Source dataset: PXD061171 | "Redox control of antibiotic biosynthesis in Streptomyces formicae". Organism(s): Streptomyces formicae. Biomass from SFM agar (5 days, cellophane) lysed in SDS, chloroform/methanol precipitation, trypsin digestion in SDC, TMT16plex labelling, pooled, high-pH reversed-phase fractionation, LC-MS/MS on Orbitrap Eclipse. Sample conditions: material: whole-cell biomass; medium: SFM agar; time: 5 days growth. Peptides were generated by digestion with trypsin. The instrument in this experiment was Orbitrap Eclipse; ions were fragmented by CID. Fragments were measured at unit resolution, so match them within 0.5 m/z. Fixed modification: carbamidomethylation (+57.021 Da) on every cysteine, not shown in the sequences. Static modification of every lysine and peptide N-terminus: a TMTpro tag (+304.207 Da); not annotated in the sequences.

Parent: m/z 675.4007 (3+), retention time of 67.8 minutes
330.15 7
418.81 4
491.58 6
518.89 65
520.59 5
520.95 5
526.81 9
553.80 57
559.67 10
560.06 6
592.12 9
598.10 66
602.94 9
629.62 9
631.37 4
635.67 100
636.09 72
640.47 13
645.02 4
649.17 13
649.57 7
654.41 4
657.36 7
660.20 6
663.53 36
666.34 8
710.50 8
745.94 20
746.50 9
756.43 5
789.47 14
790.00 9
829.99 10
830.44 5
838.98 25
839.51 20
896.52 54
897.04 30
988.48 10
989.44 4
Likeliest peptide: KVTVPAGGTASVDLT
Match probability: 0.99
Modifications: only the fixed ones
Molecular formula: C77[13C]14H156N18[15N]4O28
Calculated monoisotopic mass: 2023.1811 Da
Precursor error: -0.4 ppm
Intensity explained: 31%
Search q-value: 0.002
Specificity: one end was not made by the enzyme
Order not fixed by the main ion series: K1-V2, T3-V4, P5-A6, L14-T15
Peak assignments: 988.48 -> y11, 418.81 -> b2++, 518.89 -> b4++, 602.94 -> b6++, 631.37 -> b7++, 660.20 -> b8++, 710.50 -> b9++, 745.94 -> b10++, 789.47 -> b11++, 838.98 -> b12++, 896.52 -> b13++, 330.15 -> y3-H2O, 829.99 -> b12-H2O++, 989.44 -> y11 M+1